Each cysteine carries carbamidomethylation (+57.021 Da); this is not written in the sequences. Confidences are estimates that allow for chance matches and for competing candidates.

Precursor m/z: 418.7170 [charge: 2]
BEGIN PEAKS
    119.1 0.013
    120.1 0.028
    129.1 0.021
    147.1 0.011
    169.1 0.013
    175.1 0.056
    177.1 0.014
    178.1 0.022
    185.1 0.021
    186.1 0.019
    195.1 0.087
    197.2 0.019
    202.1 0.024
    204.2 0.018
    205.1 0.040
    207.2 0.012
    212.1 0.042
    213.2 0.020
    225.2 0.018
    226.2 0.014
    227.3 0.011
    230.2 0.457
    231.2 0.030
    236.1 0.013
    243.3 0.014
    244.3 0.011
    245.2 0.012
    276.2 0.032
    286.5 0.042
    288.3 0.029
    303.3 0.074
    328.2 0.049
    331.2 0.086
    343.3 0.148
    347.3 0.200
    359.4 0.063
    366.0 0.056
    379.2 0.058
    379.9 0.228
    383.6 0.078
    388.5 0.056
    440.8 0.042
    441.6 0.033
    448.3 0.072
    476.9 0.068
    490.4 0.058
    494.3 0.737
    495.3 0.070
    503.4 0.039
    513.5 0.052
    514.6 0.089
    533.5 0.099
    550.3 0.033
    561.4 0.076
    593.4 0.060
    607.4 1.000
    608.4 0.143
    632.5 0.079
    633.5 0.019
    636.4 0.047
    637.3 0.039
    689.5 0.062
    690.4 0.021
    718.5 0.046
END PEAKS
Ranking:
1) [+27.9949]-RASFAEK [60%]
2) RAS[+27.9949]FAEK [10%]
3) TQIFGDR [5%]
4) other [25%]
Explained peaks under the best match: 276.2 (y2), 347.3 (y3), 494.3 (y4), 185.1 (b1), 343.3 (b3), 490.4 (b4), 561.4 (b5), 120.1 (imm(F)), 495.3 (y4 iso1)

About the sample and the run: The sample derives from Homo sapiens. Sample details: strain: MDA-MB-231; material: cells; extract: avidin pulldown of biotinylated proteins. Digestion: trypsin. Data acquired on LTQ Orbitrap Velos. Expect fragment mass errors of up to 0.5 m/z.